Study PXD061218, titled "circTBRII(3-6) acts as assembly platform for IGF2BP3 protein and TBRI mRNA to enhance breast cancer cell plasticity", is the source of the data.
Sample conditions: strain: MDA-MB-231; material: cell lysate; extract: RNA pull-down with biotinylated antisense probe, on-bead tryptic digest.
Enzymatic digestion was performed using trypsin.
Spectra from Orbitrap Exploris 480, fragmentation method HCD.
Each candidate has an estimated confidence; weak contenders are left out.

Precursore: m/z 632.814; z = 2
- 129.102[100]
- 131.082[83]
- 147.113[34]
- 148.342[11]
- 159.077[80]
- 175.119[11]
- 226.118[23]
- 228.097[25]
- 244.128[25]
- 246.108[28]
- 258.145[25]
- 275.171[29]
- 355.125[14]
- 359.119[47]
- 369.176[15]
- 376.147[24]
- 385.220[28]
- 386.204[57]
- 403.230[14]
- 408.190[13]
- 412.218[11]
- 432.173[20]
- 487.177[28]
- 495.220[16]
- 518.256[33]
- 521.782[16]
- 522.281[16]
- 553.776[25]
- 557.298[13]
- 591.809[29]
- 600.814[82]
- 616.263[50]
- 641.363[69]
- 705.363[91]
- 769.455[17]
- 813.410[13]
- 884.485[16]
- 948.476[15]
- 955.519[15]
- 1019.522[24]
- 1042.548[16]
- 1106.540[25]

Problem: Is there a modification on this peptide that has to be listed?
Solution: Yes, the peptide has oxidation on M11.

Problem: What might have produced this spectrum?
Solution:
* SASADKPLSNM(+15.99)K 0.99

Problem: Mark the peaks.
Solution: 147.113 = y1; 408.190 = y3; 495.220 = y4; 705.363 = y6; 948.476 = y8; 1019.522 = y9; 1106.540 = y10; 553.776 = y10++; 159.077 = b2; 246.108 = b3; 432.173 = b5; 129.102 = y1-H2O; 641.363 = y6-CH4SO; 769.455 = y7-CH4SO; 884.485 = y8-CH4SO; 955.519 = y9-CH4SO; 1042.548 = y10-CH4SO; 521.782 = y10-CH4SO++; 228.097 = b3-H2O; 131.082 = a2; 600.814 = parent-CH4SO++; 412.218 = ADKP internal; 522.281 = y10-CH4SO++ iso1

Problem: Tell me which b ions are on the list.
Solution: b2, b3 and b5.

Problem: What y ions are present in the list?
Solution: y1, y3, y4, y6, y8, y9 and y10.

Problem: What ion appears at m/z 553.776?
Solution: m/z 553.776 is y10++: the last 10 residues (SADKPLSNMK), charge 2+.